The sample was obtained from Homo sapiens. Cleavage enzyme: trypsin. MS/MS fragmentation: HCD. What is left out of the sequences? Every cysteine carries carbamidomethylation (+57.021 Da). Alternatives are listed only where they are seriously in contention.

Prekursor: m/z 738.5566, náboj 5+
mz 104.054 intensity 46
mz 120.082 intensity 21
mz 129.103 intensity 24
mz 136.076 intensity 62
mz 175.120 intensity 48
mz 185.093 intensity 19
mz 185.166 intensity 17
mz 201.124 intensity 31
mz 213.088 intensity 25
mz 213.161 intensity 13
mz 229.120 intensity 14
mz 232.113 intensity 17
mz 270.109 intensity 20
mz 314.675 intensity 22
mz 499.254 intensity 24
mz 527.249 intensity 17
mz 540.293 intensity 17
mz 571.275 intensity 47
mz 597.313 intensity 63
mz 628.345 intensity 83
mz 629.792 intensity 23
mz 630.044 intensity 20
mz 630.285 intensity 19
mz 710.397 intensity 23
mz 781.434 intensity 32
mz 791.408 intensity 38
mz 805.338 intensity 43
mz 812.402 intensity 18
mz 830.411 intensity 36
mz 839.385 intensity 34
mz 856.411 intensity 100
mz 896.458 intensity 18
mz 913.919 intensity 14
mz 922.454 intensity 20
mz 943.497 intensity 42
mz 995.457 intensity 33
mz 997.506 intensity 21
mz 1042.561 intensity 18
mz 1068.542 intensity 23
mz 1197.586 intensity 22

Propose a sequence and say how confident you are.
* VLECLASGIVMPDGSGIYDPCEKEATDAIGHLDR [0.99]

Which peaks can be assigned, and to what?
  856.411 y(15) 2+
  597.313 y(5)
  136.076 Imm-Y
  175.120 y(1)
  571.275 y(15) 3+
  104.054 Imm-M
  943.497 b(9)
  830.411 b(8)
  839.385 y(23) 3+
  995.457 y(17) 2+
  781.434 y(7)
  201.124 internal LD-CO
  213.088 internal PD
  499.254 y(9) 2+
  1068.542 y(10)
  710.397 y(6)
  1197.586 y(11)
  997.506 y(9)
  270.109 internal PDG
  185.093 internal PD-CO
  896.458 y(8)
  1042.561 b(10)
  812.402 b(8)-H2O
  540.293 y(4)
  185.166 a(2)
  527.249 internal PDGSGI
  913.919 y(16) 2+
  229.120 internal LD
  213.161 b(2)

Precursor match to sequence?
A theoretical m/z of 738.5517 puts the error at +6.7 ppm.

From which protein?
Interleukin enhancer-binding factor 3 (ILF3, Q12906), residues 275 to 308.